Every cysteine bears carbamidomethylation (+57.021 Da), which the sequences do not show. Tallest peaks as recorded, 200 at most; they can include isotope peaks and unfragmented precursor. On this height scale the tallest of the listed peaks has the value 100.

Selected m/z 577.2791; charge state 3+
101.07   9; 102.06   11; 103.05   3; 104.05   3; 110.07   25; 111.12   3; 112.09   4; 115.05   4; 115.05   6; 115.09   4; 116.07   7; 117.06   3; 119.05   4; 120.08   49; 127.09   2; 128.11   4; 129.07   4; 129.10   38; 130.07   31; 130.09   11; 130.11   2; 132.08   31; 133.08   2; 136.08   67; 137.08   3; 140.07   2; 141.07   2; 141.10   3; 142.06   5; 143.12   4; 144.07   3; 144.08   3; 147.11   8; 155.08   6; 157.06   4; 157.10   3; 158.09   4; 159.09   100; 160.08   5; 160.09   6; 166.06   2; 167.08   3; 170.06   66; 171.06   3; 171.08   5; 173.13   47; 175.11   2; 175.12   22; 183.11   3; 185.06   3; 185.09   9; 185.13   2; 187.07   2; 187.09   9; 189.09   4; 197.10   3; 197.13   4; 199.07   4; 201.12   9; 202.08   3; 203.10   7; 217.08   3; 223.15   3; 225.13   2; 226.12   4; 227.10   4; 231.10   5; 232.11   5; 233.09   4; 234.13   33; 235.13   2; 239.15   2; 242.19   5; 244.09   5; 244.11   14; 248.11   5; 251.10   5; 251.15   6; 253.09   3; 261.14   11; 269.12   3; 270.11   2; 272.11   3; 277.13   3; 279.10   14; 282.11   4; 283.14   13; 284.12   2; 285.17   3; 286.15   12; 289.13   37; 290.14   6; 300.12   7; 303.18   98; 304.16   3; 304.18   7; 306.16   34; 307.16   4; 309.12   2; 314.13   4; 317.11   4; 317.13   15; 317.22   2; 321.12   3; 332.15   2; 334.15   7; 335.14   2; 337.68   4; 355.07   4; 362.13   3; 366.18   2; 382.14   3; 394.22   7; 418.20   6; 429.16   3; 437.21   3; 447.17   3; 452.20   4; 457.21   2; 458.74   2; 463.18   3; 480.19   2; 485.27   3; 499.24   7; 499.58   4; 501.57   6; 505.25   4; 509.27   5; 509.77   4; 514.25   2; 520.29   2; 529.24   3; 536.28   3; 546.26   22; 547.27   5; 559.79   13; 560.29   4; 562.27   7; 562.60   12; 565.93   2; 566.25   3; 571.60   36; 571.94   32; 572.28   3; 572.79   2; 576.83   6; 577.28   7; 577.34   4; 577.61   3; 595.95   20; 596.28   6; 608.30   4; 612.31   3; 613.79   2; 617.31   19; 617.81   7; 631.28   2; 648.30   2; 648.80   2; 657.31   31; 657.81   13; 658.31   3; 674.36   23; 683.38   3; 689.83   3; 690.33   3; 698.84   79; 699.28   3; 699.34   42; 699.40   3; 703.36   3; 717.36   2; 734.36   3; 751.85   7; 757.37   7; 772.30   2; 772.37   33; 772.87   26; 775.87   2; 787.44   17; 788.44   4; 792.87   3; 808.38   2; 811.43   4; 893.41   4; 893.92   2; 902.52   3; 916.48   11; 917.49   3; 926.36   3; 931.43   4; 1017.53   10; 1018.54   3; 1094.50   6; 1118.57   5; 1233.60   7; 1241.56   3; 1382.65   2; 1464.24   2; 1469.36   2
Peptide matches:
1. WFYDTTELKQDQR (secure)
Mods: none
Chemical formula: C78H112N20O25
Theoretical neutral mass: 1728.8107 Da
Precursor error: +2.7 ppm
Matched intensity: 52%
Bond coverage: 12 of 12
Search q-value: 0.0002
Taxon: Brugia malayi
Observed mass: 1728.815 Da
Order taken from the database: none
Explained peaks: Imm-Q (101.07); Imm-E (102.06); Imm-R-NH3 (112.09); Imm-F (120.08); Imm-Y (136.08); Imm-Y 13C (137.08); y1-NH3 (158.09); Imm-W (159.09); Imm-W 13C (160.09); int TT-CO (175.11); y1 (175.12); int TT-H2O (185.09); int DT-CO (189.09); int DT-H2O (199.07); int TT (203.10); int DT (217.08); int TE (231.10); int LK (242.19); int QD (244.09); int YD-CO (251.10); int YD (279.10); y2-H2O (285.17); y2-NH3 (286.15); y2 (303.18); y2 13C (304.18); a2 (306.16); a2 13C (307.16); int TTE-H2O (314.13); int TTE (332.15); b2 (334.15); y5 2+ (337.68); y6 2+ (394.22); y3 (418.20); int DTTE (447.17); y7 2+ (458.74); int LKQD (485.27); y8 2+ (509.27); y8 2+ 13C (509.77); y4-NH3 (529.24); y4 (546.26); y4 13C (547.27); y9 2+ (559.79); y9 2+ 13C (560.29); precursor-NH3 3+ (571.60); precursor-NH3 3+ 13C (571.94); precursor 3+ (577.28); precursor 3+ 13C (577.61); y10-H2O 2+ (608.30); y10 2+ (617.31); y10 2+ 13C (617.81); b10-NH3 2+ (648.30); y5 (674.36); y11-H2O 2+ (689.83); y11 2+ (698.84); y11 2+ 13C (699.34); y12 2+ (772.37); y12 2+ 13C (772.87); y6 (787.44); y6 13C (788.44); y7 (916.48); y7 13C (917.49); y8 (1017.53); y8 13C (1018.54); y9 (1118.57); y10 (1233.60)

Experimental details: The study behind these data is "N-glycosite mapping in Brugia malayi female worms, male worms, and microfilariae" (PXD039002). The analysed material came from Brugia malayi. Worm lysis in SDS/DTT, FASP trypsin digestion, optional Fbs1-GYR N-glycopeptide enrichment, PNGase F deglycosylation in 18O water; nanoLC C18 (Aurora 25 cm) 180 min gradient, Q Exactive, top-10 stepped-energy HCD, technical triplicates. enzyme=trypsin. Acquired on Q Exactive.